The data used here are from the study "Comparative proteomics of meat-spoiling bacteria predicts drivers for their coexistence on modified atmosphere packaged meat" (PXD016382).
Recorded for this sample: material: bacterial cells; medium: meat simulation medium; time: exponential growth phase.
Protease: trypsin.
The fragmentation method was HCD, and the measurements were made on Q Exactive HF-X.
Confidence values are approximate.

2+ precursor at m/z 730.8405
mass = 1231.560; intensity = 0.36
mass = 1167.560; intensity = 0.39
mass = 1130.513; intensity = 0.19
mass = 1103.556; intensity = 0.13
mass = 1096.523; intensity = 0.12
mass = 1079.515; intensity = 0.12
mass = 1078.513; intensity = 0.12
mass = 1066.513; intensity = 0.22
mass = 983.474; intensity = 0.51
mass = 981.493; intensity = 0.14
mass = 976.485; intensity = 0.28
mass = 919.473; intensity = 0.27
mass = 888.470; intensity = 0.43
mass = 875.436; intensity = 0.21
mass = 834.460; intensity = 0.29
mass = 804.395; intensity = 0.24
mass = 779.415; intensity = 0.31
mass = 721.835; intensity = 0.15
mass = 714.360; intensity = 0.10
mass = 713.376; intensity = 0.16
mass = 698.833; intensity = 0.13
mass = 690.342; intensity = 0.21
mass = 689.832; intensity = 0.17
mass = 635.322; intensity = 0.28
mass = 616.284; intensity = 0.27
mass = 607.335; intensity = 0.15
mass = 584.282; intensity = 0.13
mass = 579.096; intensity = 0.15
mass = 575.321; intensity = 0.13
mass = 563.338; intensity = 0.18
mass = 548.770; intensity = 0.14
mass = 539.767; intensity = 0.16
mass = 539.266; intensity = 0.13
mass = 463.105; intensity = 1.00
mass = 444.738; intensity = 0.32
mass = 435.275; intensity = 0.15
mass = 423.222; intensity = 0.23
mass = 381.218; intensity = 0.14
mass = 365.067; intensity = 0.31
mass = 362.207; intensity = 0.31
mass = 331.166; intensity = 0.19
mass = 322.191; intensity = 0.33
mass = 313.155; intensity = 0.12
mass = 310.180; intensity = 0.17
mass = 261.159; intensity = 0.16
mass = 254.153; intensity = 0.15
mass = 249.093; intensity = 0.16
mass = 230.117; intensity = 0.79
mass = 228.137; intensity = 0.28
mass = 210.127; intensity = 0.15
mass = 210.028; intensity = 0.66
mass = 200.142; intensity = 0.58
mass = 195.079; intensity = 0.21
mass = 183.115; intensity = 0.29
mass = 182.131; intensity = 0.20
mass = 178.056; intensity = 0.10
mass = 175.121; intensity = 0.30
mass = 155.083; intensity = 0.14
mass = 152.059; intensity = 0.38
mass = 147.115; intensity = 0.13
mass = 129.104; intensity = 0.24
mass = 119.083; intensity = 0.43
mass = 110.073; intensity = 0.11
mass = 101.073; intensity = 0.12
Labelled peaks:
m/z 175.121: y1 +R
m/z 322.191: y2 +F
m/z 435.275: y3 +I
m/z 563.338: y4 +Q
m/z 779.415: y6 +SE
m/z 983.474: y8 +GM(+15.99)
m/z 1130.513: y9 +M(+15.99)
m/z 1231.560: y10 +T
m/z 616.284: y10++
m/z 230.117: b2 +TQ
m/z 331.166: b3 +T
m/z 919.473: y8-CH4SO
m/z 1066.513: y9-CH4SO
m/z 1167.560: y10-CH4SO
m/z 584.282: y10-CH4SO++
m/z 313.155: b3-H2O
m/z 721.835: precursor-H2O++
m/z 101.073: immonium Q
Shortlist:
1. TQTM(+15.99)GM(+15.99)SEQIFR | 99%
Mods: oxidation on M4 and oxidation on M6
Chemical formula: C59H97N17O22S2
Precursor error: +15.7 ppm
Intensity explained: 32%
Cleavages seen: 8 of 11
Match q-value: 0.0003
Precursor neutral mass: 1459.666 Da
Residues whose order the peaks leave open: T1-Q2, G5-M6, S7-E8